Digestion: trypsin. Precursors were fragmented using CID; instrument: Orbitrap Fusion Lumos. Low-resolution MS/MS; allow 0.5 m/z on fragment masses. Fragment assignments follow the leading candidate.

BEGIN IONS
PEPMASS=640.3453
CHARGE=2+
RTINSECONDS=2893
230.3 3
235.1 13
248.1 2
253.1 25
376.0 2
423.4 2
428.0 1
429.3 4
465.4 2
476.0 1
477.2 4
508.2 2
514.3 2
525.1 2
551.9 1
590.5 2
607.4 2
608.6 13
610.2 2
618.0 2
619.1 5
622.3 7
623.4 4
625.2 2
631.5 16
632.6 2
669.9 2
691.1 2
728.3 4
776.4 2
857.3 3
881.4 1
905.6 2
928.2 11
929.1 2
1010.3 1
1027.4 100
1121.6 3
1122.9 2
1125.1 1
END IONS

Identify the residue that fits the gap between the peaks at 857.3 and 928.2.
gap=70.9; residue=alanine (A); residue mass=71.0

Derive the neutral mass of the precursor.
The calculation (m/z − 1.00728) × 2 returns 1278.676 Da.

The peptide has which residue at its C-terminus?
It is histidine (H).

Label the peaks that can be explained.
y2 +PH = 253.1, b5 = 728.3, b6 +E = 857.3, b7 +A = 928.2, b8 +V = 1027.4, y2-H2O = 235.1, p-H2O²⁺ = 631.5, b7 iso1 = 929.1

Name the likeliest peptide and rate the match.
(tmt)-VVNGEEAVPH
Reliability: near certain, 99%
Alternatives: n/a

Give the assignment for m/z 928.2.
What appears at m/z 928.2 is b7, namely the first 7 residues (VVNGEEA), charge 1+.